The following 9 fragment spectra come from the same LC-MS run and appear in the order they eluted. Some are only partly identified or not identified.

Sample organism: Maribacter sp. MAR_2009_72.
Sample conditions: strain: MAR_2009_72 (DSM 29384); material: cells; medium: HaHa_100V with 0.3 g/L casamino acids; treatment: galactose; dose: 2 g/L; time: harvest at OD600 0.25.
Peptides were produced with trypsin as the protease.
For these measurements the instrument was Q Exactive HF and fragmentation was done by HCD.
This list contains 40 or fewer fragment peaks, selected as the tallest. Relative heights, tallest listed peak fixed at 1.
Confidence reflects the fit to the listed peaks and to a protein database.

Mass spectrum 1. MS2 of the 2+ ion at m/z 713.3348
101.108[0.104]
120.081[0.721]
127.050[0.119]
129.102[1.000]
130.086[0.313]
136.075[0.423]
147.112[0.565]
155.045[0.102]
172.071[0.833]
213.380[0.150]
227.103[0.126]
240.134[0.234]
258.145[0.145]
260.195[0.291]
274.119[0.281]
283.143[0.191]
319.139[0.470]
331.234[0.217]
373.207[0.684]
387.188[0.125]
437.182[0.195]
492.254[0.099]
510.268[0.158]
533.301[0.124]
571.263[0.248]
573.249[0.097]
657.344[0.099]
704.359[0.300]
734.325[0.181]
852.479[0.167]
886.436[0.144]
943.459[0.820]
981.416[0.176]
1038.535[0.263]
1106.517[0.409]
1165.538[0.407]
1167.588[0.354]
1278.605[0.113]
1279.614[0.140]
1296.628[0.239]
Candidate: GNFYGTQFHPEK picked at isotope +1
Estimated confidence: high, 99%
From protein: Imidazole glycerol phosphate synthase subunit HisH (hisH, A0ABY0UDW2) | Order not fixed by the main ion series: G1-N2, T6-F8, P10-E11
Fragment ions: 101.108 Imm-K | 120.081 Imm-F | 129.102 y1-H2O | 130.086 y1-NH3 | 136.075 Imm-Y | 147.112 y1 | 155.045 b2-NH3 | 172.071 b2 | 227.103 internal PE | 258.145 y2-H2O | 319.139 b3 | 373.207 y3 | 492.254 y4-H2O | 510.268 y4 | 886.436 y7 | 943.459 y8 | 1106.517 y9

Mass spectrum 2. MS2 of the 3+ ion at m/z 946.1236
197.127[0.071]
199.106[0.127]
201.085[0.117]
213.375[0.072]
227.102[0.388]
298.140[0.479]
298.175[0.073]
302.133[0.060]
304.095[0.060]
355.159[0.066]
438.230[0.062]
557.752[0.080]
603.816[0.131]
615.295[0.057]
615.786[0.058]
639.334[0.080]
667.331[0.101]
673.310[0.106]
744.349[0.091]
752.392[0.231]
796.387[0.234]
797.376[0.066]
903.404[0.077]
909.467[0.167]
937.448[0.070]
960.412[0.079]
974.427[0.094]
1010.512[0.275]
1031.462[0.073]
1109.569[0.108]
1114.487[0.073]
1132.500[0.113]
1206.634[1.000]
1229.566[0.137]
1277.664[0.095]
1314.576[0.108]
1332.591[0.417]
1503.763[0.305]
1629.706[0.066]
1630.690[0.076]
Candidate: AETASEAKDAGTAEPEAPVTIETQYQK picked at isotope +1
Estimated confidence: high, 99%
Order not fixed by the main ion series: A1-E2, A4-D9, A13-E14, P15-E16, T23-Q24, Y25-K27
Fragment ions: 197.127 internal PV | 199.106 internal EP-CO | 201.085 b2 | 227.102 internal EP | 298.140 internal AEP | 298.175 internal PVT | 302.133 b3 | 355.159 b4-H2O | 438.230 y3 | 557.752 b12-H2O^2 | 603.816 y10^2 | 639.334 y11^2 | 667.331 y5 | 752.392 y13^2 | 796.387 y6 | 903.404 b9 | 909.467 y7 | 974.427 b10 | 1010.512 y8 | 1031.462 b11 | 1109.569 y9 | 1114.487 b12-H2O | 1132.500 b12 | 1206.634 y10 | 1277.664 y11 | 1314.576 b14-H2O | 1332.591 b14 | 1503.763 y13 | 1629.706 b17

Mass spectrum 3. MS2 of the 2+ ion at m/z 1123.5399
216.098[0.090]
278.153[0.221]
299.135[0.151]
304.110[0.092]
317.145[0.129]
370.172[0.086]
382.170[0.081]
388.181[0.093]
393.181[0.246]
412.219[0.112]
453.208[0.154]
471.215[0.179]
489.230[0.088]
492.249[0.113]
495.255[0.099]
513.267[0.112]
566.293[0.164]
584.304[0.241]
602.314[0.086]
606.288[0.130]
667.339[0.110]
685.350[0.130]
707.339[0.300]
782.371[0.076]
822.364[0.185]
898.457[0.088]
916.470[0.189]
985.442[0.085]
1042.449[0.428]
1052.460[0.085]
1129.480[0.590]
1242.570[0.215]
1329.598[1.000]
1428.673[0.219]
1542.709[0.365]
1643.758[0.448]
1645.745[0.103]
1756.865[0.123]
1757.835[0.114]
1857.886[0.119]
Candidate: ATSGATLTNVSLSGYDTNVDMK picked at isotope +1
Estimated confidence: high, 99%
Order not fixed by the main ion series: A1-G4, G14-Y15, M21-K22
Fragment ions: 216.098 internal TN | 278.153 y2 | 299.135 b4-H2O | 317.145 b4 | 370.172 b5-H2O | 388.181 b5 | 393.181 y3 | 471.215 b6-H2O | 489.230 b6 | 492.249 y4 | 584.304 b7-H2O | 602.314 b7 | 606.288 y5 | 685.350 b8-H2O | 707.339 y6 | 822.364 y7 | 898.457 b10-H2O | 916.470 b10 | 1042.449 y9 | 1129.480 y10 | 1242.570 y11 | 1329.598 y12 | 1428.673 y13 | 1542.709 y14 | 1643.758 y15 | 1857.886 y17

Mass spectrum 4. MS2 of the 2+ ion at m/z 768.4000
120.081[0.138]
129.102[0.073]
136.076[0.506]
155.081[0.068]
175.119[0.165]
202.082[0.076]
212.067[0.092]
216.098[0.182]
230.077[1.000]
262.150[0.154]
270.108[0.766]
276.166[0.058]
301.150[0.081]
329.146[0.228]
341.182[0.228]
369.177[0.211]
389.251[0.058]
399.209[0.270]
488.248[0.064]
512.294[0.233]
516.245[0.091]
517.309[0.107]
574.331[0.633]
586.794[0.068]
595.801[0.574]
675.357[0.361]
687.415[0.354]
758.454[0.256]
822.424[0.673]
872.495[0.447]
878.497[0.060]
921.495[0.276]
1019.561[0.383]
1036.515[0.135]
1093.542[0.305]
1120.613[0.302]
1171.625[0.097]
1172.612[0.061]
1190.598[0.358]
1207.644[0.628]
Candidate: NN(deam)VSTFNAIGGALTR
Estimated confidence: low, 55%
Other candidates: N(deam)NVSTFNAIGGALTR, low, 45%
Too few site-determining ions to place the modification firmly.
Fragment ions (first sequence): 120.081 Imm-F | 175.119 y1 | 202.082 a2 | 212.067 b2-H2O | 230.077 b2 | 276.166 y2 | 301.150 a3 | 329.146 b3 | 389.251 y3 | 517.309 y5 | 574.331 y6 | 687.415 y7 | 758.454 y8 | 872.495 y9 | 1019.561 y10 | 1120.613 y11 | 1207.644 y12

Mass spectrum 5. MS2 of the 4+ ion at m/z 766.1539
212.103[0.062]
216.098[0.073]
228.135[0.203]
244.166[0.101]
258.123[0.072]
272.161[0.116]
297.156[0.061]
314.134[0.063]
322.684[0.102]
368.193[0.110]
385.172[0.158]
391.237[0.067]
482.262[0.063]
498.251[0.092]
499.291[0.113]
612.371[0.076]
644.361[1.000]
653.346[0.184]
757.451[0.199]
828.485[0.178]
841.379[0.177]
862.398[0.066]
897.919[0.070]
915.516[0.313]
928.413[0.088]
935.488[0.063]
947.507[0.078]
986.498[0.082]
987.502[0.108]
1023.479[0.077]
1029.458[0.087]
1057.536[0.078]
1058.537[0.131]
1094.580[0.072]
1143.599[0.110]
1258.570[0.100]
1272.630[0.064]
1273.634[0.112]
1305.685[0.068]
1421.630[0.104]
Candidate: NLSALLYTQTSPGRGETGADISAIPTDAIK picked at isotope +1
Estimated confidence: fairly high, 90%
Order not fixed by the main ion series: N1-L2, S3-L5, Y7-I21, P25-K30
Fragment ions: 228.135 b2 | 272.161 internal LSA | 297.156 b3-H2O | 314.134 internal PTD | 322.684 y6^2 | 368.193 b4-H2O | 385.172 internal PTDA | 482.262 b5-NH3 | 499.291 b5 | 612.371 b6 | 644.361 y6 | 757.451 y7 | 828.485 y8 | 915.516 y9

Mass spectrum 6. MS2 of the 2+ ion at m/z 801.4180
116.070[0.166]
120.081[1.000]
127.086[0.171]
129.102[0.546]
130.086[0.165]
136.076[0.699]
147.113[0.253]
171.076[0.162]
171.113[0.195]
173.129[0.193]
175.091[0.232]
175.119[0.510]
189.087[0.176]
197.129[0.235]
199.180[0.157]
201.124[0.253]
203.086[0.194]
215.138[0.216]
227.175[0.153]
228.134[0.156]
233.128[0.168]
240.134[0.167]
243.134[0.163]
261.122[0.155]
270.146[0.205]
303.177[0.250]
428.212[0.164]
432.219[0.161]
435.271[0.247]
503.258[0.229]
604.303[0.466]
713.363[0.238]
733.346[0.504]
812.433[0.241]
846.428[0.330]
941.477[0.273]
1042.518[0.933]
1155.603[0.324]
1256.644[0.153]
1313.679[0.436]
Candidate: STVGTITEVYDFLR picked at isotope +1
Estimated confidence: high, 99%
Order not fixed by the main ion series: S1-T2, Y10-D11, F12-L13
Fragment ions: 120.081 Imm-F | 136.076 Imm-Y | 171.076 b2-H2O | 173.129 internal TV-CO | 175.119 y1 | 189.087 b2 | 197.129 internal TI-H2O | 201.124 internal TV | 215.138 internal TI | 270.146 b3-H2O | 428.212 b5-H2O | 435.271 y3 | 713.363 y5 | 812.433 y6 | 941.477 y7 | 1042.518 y8 | 1155.603 y9 | 1256.644 y10 | 1313.679 y11

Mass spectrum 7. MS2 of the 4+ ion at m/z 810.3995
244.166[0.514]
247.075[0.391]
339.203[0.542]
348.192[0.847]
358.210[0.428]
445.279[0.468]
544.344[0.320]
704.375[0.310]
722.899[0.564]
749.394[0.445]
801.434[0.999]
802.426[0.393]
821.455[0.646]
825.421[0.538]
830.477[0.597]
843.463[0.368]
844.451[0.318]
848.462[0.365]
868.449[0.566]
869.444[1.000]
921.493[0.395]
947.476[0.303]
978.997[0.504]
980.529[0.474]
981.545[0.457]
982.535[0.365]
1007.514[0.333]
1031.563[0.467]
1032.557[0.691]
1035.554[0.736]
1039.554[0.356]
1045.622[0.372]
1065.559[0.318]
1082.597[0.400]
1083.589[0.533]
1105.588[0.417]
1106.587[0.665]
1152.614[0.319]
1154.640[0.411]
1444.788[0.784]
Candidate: MDWSIMSFEEANHPPTVILTHPDELTVK picked at isotope +1
Estimated confidence: fairly high, 85%
Order not fixed by the main ion series: M1-D2, W3-M6, S7-H13, P14-I18, T20-H21, D23-K28
Fragment ions: 247.075 b2 | 704.375 y6 | 801.434 y7 | 821.455 y15-H2O^2 | 825.421 y22^3 | 830.477 y15^2 | 982.535 y18-H2O^2 | 1039.554 y9 | 1152.614 y10

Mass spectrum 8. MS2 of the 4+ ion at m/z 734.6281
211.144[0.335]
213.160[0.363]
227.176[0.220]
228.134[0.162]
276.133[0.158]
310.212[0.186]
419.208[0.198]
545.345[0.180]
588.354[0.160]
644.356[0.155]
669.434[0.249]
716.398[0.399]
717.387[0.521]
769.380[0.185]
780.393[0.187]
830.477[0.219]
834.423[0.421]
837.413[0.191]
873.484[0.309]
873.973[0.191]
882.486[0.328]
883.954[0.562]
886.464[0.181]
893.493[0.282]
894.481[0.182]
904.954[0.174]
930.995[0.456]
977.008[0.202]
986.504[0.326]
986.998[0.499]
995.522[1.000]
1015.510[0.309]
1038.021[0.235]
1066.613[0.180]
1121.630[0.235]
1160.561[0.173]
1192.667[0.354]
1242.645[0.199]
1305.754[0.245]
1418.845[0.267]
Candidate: DVPLVAN(deam)SGQSVVNETQEALFFTSRPK picked at isotope +1
Estimated confidence: low, 55%
Other candidates: DVPLVANSGQSVVNETQEALFFTSRPK picked at isotope +2, very low, 20%; DVPLVANSGQ(deam)SVVNETQEALFFTSRPK picked at isotope +1, very low, 10%
The 1 Da shift has two readings: isotope or deamidation.
Fragment ions (first sequence): 588.354 y5 | 834.423 y14^2 | 837.413 y23^3 | 882.486 y7 | 883.954 y15^2 | 977.008 y17^2 | 1066.613 y9

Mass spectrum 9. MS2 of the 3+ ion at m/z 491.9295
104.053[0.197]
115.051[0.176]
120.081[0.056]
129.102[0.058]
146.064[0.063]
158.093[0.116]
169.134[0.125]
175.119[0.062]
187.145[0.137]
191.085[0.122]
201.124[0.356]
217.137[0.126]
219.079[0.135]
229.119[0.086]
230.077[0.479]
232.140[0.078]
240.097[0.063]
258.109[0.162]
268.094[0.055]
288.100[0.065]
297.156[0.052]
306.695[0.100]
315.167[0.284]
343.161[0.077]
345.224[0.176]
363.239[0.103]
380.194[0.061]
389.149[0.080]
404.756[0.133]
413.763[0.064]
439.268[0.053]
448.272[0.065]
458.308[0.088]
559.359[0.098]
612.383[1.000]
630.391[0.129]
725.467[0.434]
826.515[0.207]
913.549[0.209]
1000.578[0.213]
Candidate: no reliable match